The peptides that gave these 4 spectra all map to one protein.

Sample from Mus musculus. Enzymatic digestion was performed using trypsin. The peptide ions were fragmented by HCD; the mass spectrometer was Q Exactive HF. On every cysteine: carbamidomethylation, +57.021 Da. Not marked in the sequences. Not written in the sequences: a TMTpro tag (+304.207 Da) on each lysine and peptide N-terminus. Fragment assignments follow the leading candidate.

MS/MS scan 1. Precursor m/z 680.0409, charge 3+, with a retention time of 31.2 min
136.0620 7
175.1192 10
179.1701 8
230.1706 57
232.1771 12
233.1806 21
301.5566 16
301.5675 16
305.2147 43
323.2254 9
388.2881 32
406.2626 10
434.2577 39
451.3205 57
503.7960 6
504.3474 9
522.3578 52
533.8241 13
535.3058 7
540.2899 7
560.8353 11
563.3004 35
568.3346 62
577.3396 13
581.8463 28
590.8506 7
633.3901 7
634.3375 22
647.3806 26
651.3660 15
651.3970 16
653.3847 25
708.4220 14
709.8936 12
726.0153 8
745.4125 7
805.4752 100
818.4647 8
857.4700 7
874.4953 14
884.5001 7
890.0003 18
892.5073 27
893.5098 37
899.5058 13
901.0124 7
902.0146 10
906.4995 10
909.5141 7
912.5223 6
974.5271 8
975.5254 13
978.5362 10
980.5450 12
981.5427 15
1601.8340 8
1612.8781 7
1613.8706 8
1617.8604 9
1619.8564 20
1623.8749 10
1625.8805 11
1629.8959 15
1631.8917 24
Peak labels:
451.3205 y1 +K
522.3578 y2 +A
651.3970 y3 +E
708.4220 y4 +G
805.4752 y5 +P
434.2577 b1 +E
563.3004 b2 +E
634.3375 b3 +A
533.8241 b4^2 +K
504.3474 y2-H2O
633.3901 y3-H2O
874.4953 y6-H3PO4
568.3346 b5-H3PO4^2
709.8936 b8-H3PO4^2
745.4125 b9-H3PO4^2
406.2626 a1
535.3058 a2
647.3806 prec-H3PO4^3
305.2147 whole tag
Candidate: EEAKS(ph)PGEAK
Conf.: 0.99

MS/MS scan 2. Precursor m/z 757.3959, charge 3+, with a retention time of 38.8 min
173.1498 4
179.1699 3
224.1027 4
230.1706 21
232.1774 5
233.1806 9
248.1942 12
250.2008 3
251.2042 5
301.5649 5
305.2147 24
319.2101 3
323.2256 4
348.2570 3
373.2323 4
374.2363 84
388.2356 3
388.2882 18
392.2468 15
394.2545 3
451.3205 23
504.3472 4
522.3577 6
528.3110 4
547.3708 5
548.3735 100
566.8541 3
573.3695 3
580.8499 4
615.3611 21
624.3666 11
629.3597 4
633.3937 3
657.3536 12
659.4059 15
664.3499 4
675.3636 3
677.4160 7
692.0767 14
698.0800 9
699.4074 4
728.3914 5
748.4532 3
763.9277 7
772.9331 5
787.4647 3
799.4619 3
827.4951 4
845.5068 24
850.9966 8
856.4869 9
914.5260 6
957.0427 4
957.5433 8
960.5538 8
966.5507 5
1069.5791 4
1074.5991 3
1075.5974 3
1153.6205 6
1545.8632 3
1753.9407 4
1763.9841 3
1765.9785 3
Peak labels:
451.3205 y1 +K
548.3735 y2 +P
677.4160 y3 +E
748.4532 y4 +A
845.5068 y5 +P
659.4059 y3-H2O
827.4951 y5-H2O
914.5260 y6-H3PO4
850.9966 y11-H3PO4^2
528.3110 b3-H3PO4
657.3536 b4-H3PO4
728.3914 b5-H3PO4
580.8499 b6-H3PO4^2
664.3499 b7-H3PO4^2
633.3937 internal EAK
787.4647 internal PGEAK
305.2147 whole tag
Candidate: S(ph)PGEAKS(ph)PAEPK
Conf.: 0.99

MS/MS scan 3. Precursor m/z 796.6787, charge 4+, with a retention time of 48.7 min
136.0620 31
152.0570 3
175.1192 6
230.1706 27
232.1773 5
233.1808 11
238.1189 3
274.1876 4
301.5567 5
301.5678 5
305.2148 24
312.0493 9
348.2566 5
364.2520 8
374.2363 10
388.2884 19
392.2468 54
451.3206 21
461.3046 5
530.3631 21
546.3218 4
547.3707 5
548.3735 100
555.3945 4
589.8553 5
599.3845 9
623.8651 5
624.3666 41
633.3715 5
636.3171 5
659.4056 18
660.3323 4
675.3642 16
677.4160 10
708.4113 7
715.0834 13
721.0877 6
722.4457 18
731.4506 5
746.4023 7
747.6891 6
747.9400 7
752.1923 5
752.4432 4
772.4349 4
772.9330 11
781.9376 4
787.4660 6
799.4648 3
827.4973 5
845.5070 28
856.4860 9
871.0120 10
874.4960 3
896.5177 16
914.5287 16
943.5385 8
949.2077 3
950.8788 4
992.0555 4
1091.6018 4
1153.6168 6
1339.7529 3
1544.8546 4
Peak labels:
451.3206 y1 +K
548.3735 y2 +P
677.4160 y3 +E
845.5070 y5 +PA
392.2468 b1 +S
546.3218 b3 +PG
675.3642 b4 +E
746.4023 b5 +A
589.8553 b6^2 +K
530.3631 y2-H2O
659.4056 y3-H2O
827.4973 y5-H2O
914.5287 y6-H3PO4
722.4457 y8-H3PO4^2
871.0120 y11-H3PO4^2
624.3666 b7-H3PO4^2
708.4113 b9-H3PO4^2
1544.8546 b10-H3PO4
772.9330 b10-H3PO4^2
364.2520 a1
461.3046 a2
787.4660 internal PGEAK
305.2148 whole tag
Candidate: SPGEAKS(ph)PAEPKS(ph)PAEPK
Conf.: 0.99

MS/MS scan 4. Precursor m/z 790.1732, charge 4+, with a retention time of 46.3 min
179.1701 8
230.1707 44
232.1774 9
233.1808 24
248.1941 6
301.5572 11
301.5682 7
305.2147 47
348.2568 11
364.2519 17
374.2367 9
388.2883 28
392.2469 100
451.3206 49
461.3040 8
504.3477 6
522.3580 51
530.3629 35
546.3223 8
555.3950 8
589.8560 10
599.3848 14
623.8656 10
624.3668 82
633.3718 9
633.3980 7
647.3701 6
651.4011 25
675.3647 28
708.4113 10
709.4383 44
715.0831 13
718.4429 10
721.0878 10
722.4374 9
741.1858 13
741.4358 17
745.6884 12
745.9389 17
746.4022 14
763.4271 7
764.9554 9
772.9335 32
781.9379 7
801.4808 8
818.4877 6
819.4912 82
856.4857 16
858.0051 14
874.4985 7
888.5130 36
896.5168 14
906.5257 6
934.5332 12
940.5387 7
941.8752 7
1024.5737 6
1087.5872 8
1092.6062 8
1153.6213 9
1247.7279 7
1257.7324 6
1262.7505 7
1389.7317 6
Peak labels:
451.3206 y1 +K
522.3580 y2 +A
651.4011 y3 +E
722.4374 y4 +A
819.4912 y5 +P
392.2469 b1 +S
546.3223 b3 +PG
675.3647 b4 +E
746.4022 b5 +A
589.8560 b6^2 +K
504.3477 y2-H2O
801.4808 y5-H2O
888.5130 y6-H3PO4
709.4383 y8-H3PO4^2
858.0051 y11-H3PO4^2
1247.7279 b7-H3PO4
624.3668 b7-H3PO4^2
708.4113 b9-H3PO4^2
772.9335 b10-H3PO4^2
364.2519 a1
461.3040 a2
647.3701 a4
530.3629 internal PK
305.2147 whole tag
Candidate: SPGEAKS(ph)PAEPKS(ph)PAEAK
Conf.: 0.99

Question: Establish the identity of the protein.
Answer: Neurofilament heavy polypeptide (Nefh, P19246).

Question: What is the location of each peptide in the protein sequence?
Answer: EEAKSPGEAK (519-528), SPGEAKSPAEPK (553-564), SPGEAKSPAEPKSPAEPK (553-570), SPGEAKSPAEPKSPAEAK (679-696).

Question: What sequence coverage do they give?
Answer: Of 1090 residues, they cover 46 (4%).